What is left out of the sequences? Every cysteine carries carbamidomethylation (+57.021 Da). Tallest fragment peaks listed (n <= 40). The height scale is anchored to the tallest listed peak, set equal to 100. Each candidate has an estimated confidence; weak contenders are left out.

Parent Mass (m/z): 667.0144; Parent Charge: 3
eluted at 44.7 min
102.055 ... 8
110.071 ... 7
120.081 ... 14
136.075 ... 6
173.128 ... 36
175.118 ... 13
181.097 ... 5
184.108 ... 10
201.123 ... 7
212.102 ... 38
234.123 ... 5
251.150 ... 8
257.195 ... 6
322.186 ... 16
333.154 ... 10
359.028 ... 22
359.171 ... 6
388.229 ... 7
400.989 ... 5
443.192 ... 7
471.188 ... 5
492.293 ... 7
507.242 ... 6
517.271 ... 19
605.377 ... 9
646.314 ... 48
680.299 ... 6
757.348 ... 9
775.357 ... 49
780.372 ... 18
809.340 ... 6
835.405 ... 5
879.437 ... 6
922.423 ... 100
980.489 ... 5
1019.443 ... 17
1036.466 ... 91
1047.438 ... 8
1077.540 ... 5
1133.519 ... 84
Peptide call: LHAIGITSEPTVSSVSDASK - 90%
Mods: none | Chemical formula: C85H143N23O32 | Calculated mass: 1998.0269 Da | Error: -2.8 ppm | Share of listed intensity explained: 14% | Cleavages seen: 9 of 19 | Organism: Schistosoma mansoni | Neutral mass: 1998.021 Da
Labelled peaks:
- 102.055: Imm-E
- 110.071: Imm-H
- 251.150: b2
- 322.186: b3
- 388.229: b8-H2O²⁺
- 492.293: b5
- 507.242: y5
- 605.377: b6
- 780.372: y8
- 879.437: y9
- 980.489: y10
- 1077.540: y11
Likely co-fragmented peptide: SLPNFEEENVR/2 at m/z 667.32, with y1 175.118, b2 201.123, y4 517.271, y5 646.314, y6 775.357, y7 922.423, y8 1036.466, y9 1133.519

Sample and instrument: The sample material stems from Schistosoma mansoni. Recorded for this sample: material: esophageal fragment of adult worm; time: adult, 45 days after mouse infection. Enzyme: trypsin. Analysis was carried out on Q Exactive HF.